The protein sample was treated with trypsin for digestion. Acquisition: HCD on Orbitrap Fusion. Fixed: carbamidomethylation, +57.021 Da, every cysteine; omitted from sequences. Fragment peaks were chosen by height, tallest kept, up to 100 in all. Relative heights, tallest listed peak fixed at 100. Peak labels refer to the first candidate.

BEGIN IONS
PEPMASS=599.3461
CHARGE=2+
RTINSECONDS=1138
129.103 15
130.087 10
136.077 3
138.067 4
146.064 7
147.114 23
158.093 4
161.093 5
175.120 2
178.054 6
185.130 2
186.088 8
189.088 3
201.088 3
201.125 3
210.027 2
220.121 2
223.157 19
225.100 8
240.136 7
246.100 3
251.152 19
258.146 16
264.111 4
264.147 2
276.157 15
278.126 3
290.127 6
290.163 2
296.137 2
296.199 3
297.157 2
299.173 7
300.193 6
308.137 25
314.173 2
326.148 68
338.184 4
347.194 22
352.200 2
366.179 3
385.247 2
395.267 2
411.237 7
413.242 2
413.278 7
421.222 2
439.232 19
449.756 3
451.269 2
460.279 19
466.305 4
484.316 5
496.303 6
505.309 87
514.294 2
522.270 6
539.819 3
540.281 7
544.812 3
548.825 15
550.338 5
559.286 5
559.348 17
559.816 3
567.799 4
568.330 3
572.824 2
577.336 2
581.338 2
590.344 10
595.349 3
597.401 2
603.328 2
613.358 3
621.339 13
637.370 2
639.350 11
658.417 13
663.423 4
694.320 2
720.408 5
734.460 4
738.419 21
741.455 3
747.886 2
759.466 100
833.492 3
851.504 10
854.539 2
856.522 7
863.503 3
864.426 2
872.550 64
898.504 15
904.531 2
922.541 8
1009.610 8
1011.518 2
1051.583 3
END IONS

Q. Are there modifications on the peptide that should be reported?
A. The answer is no.

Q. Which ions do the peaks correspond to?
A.
* 759.466 = y7+
* 505.309 = y9++
* 326.148 = b3+
* 872.550 = y8+
* 308.137 = b3-H2O+
* 147.114 = y1+
* 347.194 = y3+
* 738.419 = b7+
* 460.279 = y4+
* 251.152 = int. HI
* 223.157 = int. HI-CO
* 439.232 = b4+
* 559.348 = y5+
* 258.146 = y2-H2O+
* 129.103 = y1-H2O+
* 276.157 = y2+
* 548.825 = y10++
* 658.417 = y6+
* 621.339 = b6-H2O+
* 639.350 = b6+
* 851.504 = b8+
* 130.087 = y1-NH3+
* 590.344 = prec-H2O++
* 225.100 = int. SH
* 922.541 = b9+
* 1009.610 = y9+
* 540.281 = b5+
* 413.278 = int. ITVV
* 411.237 = a4+
* 300.193 = int. TVV
* 496.303 = y9-H2O++
* 522.270 = b5-H2O+
* 720.408 = b7-H2O+
* 161.093 = a2+
* 338.184 = int. SHI
* 189.088 = b2+
* 833.492 = b8-H2O+
* 201.088 = int. AE
* 201.125 = int. TV
* 1051.583 = b10+
* 741.455 = y7-H2O+
* 539.819 = y10-H2O++
* 904.531 = b9-H2O+
* 854.539 = y8-H2O+
* 421.222 = b4-H2O+
* 352.200 = int. HIT
* 185.130 = int. LA
* 314.173 = int. LAE
* 451.269 = int. HITV
* 413.242 = int. VLAE

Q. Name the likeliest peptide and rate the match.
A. TSHITVVLAEK - very strong, 99%